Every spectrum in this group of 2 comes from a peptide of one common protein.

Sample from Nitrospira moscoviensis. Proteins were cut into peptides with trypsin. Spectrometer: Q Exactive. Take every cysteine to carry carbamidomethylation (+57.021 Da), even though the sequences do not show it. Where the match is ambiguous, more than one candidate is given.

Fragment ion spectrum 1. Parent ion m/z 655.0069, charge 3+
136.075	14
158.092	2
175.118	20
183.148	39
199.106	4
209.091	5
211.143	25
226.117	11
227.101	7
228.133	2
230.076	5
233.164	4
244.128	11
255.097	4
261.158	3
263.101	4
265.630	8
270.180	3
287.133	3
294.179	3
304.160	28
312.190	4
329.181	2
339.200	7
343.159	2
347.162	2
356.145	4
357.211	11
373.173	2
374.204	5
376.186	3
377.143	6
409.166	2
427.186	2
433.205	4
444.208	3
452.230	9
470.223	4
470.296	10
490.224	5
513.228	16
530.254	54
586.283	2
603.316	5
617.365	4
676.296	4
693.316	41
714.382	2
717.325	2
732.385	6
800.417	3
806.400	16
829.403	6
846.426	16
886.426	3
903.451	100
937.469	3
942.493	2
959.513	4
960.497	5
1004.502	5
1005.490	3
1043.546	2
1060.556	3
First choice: DKILFDNLTPLYPEER 99%
Matched peaks:
136.075	imm(Y)
158.092	y1-NH3
175.118	y1
183.148	internal-PL-CO
199.106	internal-TP
211.143	internal-PL
226.117	b2-H2O
227.101	b2-NH3
228.133	internal-NL
230.076	internal-DN
233.164	internal-LF-CO
244.128	b2
261.158	internal-LF
263.101	internal-FD
265.630	y4++
287.133	y2-NH3
294.179	internal-LTP-H2O
304.160	y2
312.190	internal-LTP
329.181	internal-NLT
339.200	b3-H2O
343.159	internal-DNL
347.162	y5++
356.145	internal-PEE
357.211	b3
374.204	internal-PLY
376.186	internal-LFD
377.143	internal-FDN
433.205	y3
444.208	internal-DNLT
452.230	y7++
470.296	b4
490.224	internal-LFDN
513.228	y4-NH3
530.254	y4
617.365	b5
676.296	y5-NH3
693.316	y5
714.382	b6-H2O
732.385	b6
806.400	y6
829.403	b7-NH3
846.426	b7
886.426	y7-NH3
903.451	y7
942.493	b8-NH3
959.513	b8
1004.502	y8
1060.556	b9

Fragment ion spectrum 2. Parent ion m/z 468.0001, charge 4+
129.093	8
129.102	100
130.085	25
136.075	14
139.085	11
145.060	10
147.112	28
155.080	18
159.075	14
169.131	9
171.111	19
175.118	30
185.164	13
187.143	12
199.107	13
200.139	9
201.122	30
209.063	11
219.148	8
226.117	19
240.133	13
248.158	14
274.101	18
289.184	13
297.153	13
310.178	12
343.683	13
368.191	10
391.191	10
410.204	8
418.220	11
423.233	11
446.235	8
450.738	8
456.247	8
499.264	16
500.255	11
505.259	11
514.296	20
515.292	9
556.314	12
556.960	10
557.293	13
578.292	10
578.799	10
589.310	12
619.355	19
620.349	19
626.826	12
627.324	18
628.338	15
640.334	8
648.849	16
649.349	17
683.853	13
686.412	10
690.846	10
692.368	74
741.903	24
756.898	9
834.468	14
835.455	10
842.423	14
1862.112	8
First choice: TGDIVSGQIRPPKESER 99%
Matched peaks:
159.075	b2
175.118	y1
274.101	b3
391.191	y3
556.314	y9++
620.349	y10++
640.334	y11-NH3++
648.849	y11++
649.349	y11++ M+1
683.853	y12-NH3++
692.368	y12++
741.903	y13++
842.423	y7

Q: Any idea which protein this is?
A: Transcription termination factor Rho (rho, A0A0K2G8R5).

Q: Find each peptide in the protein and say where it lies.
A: TGDIVSGQIRPPKESER (101-117), DKILFDNLTPLYPEER (137-152).

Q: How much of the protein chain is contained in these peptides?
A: Of 423 residues, they cover 33 (8%).